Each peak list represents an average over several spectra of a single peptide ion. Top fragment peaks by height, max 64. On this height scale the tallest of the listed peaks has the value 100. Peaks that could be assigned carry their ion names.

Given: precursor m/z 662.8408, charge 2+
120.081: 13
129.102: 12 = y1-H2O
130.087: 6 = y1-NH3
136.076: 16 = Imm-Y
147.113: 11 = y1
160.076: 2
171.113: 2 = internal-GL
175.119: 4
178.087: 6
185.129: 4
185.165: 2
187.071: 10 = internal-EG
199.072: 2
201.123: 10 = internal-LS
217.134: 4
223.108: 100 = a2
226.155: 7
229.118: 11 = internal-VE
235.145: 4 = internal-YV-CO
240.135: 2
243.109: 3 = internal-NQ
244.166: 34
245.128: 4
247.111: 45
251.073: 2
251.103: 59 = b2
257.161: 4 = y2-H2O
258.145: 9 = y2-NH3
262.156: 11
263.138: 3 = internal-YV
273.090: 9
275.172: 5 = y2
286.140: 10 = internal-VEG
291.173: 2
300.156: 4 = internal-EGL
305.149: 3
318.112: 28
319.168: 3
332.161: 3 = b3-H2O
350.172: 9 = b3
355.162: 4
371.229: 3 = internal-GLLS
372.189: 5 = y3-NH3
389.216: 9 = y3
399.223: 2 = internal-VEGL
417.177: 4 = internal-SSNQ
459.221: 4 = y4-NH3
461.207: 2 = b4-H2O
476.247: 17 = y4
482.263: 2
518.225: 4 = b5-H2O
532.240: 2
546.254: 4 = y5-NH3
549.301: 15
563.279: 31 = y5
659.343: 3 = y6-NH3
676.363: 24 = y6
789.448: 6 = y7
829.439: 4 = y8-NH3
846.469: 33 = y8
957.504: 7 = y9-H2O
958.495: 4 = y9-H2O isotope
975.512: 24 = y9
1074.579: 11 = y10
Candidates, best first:
#1 SYVEGLLSSNQK (confidence 0.99)
Mods: none | Chemical formula: C57H93N15O21 | Backbone bonds with an ion: 10 of 11 | Source protein: Phosphate acetyltransferase (pta, P0A9M8) | Location: 73-84 | Organism: Escherichia coli

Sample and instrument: The sample originates from Escherichia coli. Spectra were acquired by HCD fragmentation.